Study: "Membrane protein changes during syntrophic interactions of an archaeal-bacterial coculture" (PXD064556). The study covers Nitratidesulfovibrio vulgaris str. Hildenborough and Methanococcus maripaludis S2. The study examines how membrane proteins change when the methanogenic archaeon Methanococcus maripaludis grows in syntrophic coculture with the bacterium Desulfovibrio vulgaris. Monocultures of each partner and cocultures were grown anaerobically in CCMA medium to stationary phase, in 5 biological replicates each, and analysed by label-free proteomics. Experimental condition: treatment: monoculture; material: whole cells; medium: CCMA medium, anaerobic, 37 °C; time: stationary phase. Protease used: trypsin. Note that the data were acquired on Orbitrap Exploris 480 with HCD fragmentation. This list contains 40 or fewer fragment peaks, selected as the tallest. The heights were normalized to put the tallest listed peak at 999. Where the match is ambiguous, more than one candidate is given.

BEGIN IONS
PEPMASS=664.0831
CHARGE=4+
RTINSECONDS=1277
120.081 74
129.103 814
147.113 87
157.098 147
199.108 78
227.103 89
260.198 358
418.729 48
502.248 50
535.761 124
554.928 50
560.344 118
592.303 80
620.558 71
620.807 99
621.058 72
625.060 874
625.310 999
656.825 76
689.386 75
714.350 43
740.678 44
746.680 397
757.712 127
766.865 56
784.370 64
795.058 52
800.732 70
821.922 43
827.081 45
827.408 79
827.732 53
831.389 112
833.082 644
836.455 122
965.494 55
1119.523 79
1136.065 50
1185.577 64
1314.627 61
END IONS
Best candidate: GVPEGKENEASKIEGYEFEGKDLK
Reliability: 99%
Modifications: none; Elemental formula: C116H181N29O42; Calculated monoisotopic mass: 2652.2919 Da; Precursor error: +4.3 ppm; Backbone bonds with an ion: 13 of 23; Organism: Methanococcus maripaludis; Neutral mass: 2652.303 Da; Stretches of unproven order: G1-V2, G5-A10, S11-K12, G15-Y16, G20-D22
Annotation: F immonium at 120.081, a2 at 129.103, y1 at 147.113, b2 at 157.098, internal-PE-CO at 199.108, internal-PE at 227.103, y2 at 260.198, y7^2+ at 418.729, y5 at 560.344, y22^4+ at 625.060, y22^4+ M+1 at 625.310, y6 at 689.386, y12^2+ at 714.350, y20^3+ at 757.712, y21^3+ at 800.732, y14^2+ at 821.922, y22^3+ at 833.082, y7 at 836.455, y8 at 965.494, y20^2+ at 1136.065, y10 at 1185.577, y11 at 1314.627